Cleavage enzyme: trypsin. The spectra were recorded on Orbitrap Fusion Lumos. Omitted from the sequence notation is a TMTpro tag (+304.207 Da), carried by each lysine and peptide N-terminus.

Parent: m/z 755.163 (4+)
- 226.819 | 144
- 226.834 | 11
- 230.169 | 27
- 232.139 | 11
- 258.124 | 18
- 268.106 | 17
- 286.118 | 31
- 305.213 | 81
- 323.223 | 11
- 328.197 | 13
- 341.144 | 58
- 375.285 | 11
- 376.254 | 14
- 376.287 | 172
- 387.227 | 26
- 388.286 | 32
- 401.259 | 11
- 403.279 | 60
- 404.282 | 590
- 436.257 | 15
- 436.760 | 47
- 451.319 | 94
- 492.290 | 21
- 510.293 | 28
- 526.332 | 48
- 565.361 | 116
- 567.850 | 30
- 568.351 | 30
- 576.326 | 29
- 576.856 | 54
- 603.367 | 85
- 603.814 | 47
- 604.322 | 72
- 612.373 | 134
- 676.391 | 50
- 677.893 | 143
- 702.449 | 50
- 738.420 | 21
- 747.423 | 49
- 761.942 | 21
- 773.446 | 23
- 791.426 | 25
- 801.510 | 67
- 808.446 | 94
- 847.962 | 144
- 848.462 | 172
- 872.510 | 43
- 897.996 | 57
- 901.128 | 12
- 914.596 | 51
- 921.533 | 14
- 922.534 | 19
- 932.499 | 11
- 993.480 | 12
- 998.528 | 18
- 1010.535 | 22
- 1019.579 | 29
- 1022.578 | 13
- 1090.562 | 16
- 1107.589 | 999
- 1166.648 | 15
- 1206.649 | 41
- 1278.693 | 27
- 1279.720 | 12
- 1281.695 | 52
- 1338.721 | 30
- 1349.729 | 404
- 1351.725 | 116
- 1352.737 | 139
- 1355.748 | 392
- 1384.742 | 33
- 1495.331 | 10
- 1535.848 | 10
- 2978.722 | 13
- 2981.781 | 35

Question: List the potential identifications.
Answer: AAAIAVIHTAMPAGDVW[Oxidation]TIDQNK
Confidence: 95%

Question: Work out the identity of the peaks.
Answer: 451.319 (y(1)) | 565.361 (y(2)) | 808.446 (y(4)) | 921.533 (y(5)) | 1022.578 (y(6)) | 376.254 (b(1)) | 702.449 (b(5)) | 801.510 (b(6)) | 914.596 (b(7)) | 526.332 (b(8)^2+) | 576.856 (b(9)^2+) | 612.373 (b(10)^2+) | 677.893 (b(11)^2+) | 761.942 (b(13)^2+) | 847.962 (b(15)^2+) | 998.528 (b(17)^2+) | 676.391 (y(3)-NH3) | 791.426 (y(4)-NH3) | 1206.649 (y(7)-H2O) | 604.322 (y(7)-NH3^2+) | 567.850 (b(9)-H2O^2+) | 603.367 (b(10)-H2O^2+) | 341.144 (PAGD internal) | 305.213 (cleaved tag) | 568.351 (b(9)-H2O^2+ isotope) | 848.462 (b(15)^2+ isotope)
Looks chimeric with: VPNSAVFFLGR (2+, m/z 755.94): 232.139 (y(2)) | 492.290 (y(4)) | 773.446 (b(5)) | 872.510 (b(6)) | 1010.535 (y(9)) | 1019.579 (b(7)) | 1107.589 (y(10)) | 1166.648 (b(8))